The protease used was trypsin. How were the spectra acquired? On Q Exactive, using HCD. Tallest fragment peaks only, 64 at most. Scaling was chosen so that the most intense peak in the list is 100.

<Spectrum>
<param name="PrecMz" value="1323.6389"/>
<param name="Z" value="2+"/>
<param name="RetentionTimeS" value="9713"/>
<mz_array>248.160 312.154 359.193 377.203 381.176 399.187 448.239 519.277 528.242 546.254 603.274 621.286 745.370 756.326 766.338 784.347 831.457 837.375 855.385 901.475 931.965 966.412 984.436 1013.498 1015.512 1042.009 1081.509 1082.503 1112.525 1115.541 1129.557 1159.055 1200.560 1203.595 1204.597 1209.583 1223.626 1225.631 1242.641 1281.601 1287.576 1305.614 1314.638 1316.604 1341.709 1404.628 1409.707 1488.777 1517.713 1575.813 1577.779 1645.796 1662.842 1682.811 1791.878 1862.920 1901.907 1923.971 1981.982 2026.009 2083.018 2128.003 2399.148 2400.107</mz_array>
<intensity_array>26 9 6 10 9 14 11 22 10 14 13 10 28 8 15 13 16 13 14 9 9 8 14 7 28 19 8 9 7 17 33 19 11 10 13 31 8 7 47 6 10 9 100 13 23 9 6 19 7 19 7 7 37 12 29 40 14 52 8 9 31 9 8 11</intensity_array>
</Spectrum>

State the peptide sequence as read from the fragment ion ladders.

The precursor is at m/z 1323.6389, its charge is 2+, and its neutral mass is 2645.263 Da.

The y series goes from the C-terminus, and its starting value is water plus a proton (19.018):
y2 248.160: +229.142 = a gap, perhaps K + T
y3 377.203: +129.043 = E
y4 448.239: +71.036 = A
y5 519.277: +71.038 = A
y7 745.370: +226.093 = a gap, perhaps E + P
y8 901.475: +156.105 = R
y9 1015.512: +114.037 = N
y10 1129.557: +114.045 = N
y11 1242.641: +113.084 = L/I
y12 1341.709: +99.068 = V
y13 1488.777: +147.068 = F
y14 1575.813: +87.036 = S
y15 1662.842: +87.029 = S
y16 1791.878: +129.036 = E
y17 1862.920: +71.042 = A
y19 2083.018: +220.098 = a gap, perhaps G + Y
The whole peptide (MH+) lies 563.25 above the last y ion, matching an unassigned stretch

From a start of one proton (1.007), the b ions read from the N-terminal end:
b 621.286: +620.279 = an unassigned stretch
b 784.347: +163.061 = Y
b 855.385: +71.038 = A
b 984.436: +129.051 = E
b 1404.628: +420.192 = an unassigned stretch
b 1517.713: +113.085 = L/I
b 1901.907: +384.194 = an unassigned stretch
b 2128.003: +226.096 = a gap, perhaps E + P

Given the precursor mass, the b ion at 621.286 and the y ion at 2083.018 break bonds that are 57.03 apart: G

Together the steps give [gap 563.25]GYAESSFVLNNR[gap 226.096]AAE[gap 229.142], with each open stretch written as its mass. L is written for L/I.

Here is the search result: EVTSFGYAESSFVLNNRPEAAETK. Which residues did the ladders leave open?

Gap 563.25 -> EVTSF (563.259)
Gap 226.096 -> PE (226.095)
Gap 229.142 -> TK (229.143)
Its calculated mass is 2645.261 Da, and the precursor gives 2645.263.

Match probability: 99%
Ion assignments: y2 = 248.16 | y3 = 377.20 | y4 = 448.24 | y5 = 519.28 | y7 = 745.37 | y8 = 901.48 | y9 = 1015.51 | y10 = 1129.56 | y11 = 1242.64 | y12 = 1341.71 | y13 = 1488.78 | y14 = 1575.81 | y15 = 1662.84 | y16 = 1791.88 | y17 = 1862.92 | y17²⁺ = 931.97 | y18²⁺ = 1013.50 | y19 = 2083.02 | y19²⁺ = 1042.01 | y20²⁺ = 1115.54 | y21²⁺ = 1159.06 | y22²⁺ = 1209.58 | b6 = 621.29 | b7 = 784.35 | b8 = 855.39 | b9 = 984.44 | b13 = 1404.63 | b14 = 1517.71 | b17 = 1901.91 | b19 = 2128.00 | y3-H2O = 359.19 | y10-NH3 = 1112.53 | b3-H2O = 312.15 | b4-H2O = 399.19 | b5-H2O = 546.25 | b6-H2O = 603.27 | b7-H2O = 766.34 | b8-H2O = 837.38 | b9-H2O = 966.41 | parent-H2O²⁺ = 1314.64